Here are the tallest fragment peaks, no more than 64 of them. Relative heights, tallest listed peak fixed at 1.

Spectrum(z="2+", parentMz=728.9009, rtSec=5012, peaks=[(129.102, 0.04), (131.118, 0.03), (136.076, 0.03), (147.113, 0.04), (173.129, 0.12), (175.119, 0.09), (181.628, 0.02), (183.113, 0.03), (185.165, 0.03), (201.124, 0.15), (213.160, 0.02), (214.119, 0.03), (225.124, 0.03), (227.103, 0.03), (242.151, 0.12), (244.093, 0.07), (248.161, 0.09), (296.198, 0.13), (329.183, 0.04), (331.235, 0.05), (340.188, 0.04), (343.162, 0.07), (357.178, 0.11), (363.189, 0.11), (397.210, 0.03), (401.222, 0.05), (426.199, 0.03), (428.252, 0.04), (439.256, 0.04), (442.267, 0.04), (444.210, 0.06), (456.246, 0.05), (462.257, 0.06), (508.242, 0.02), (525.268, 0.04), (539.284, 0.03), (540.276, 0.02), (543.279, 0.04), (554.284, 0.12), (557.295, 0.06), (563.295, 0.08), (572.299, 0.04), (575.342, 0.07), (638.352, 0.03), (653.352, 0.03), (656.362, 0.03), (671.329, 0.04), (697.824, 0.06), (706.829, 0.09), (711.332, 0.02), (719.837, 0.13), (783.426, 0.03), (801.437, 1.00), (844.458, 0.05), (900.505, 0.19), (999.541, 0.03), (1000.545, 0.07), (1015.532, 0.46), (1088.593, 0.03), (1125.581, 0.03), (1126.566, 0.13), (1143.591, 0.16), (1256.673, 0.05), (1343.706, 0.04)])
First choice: LSLQDVPELVDTK
Estimated probability: 0.99
Residues whose order the peaks leave open: P7-E8
Matched peaks: 147.11 [y1]; 248.16 [y2]; 363.19 [y3]; 462.26 [y4]; 575.34 [y5]; 801.44 [y7]; 401.22 [y7^2]; 900.51 [y8]; 1015.53 [y9]; 1143.59 [y10]; 572.30 [y10^2]; 1256.67 [y11]; 1343.71 [y12]; 201.12 [b2]; 442.27 [b4]; 557.30 [b5]; 656.36 [b6]; 129.10 [y1-18]; 783.43 [y7-18]; 1125.58 [y10-18]; 1126.57 [y10-17]; 563.30 [y10-18^2]; 183.11 [b2-18]; 296.20 [b3-18]; 539.28 [b5-18]; 638.35 [b6-18]; 173.13 [a2]; 185.17 [internal LV-28]; 213.16 [internal LV]; 227.10 [internal PE]; 242.15 [internal LQ]; 244.09 [internal QD]; 329.18 [internal SLQ]; 340.19 [internal PEL]; 343.16 [internal QDV]; 357.18 [internal LQD]; 439.26 [internal VPEL]; 444.21 [internal SLQD]; 456.25 [internal LQDV]; 554.28 [internal PELVD]

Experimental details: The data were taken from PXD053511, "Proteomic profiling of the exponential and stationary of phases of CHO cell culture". This one is from Cricetulus griseus. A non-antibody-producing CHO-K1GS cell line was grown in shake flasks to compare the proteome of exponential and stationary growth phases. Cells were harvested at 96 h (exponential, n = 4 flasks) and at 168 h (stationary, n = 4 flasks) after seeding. Sample details: strain: CHO-K1GS (non-antibody producing); material: cell pellet; medium: CD FortiCHO with 4 mM L-glutamine; treatment: cycloheximide before harvest; dose: 100 µg/ml for 5 min; time: 96 h (exponential phase). The proteins underwent trypsin digestion. Setup: Orbitrap Eclipse, HCD.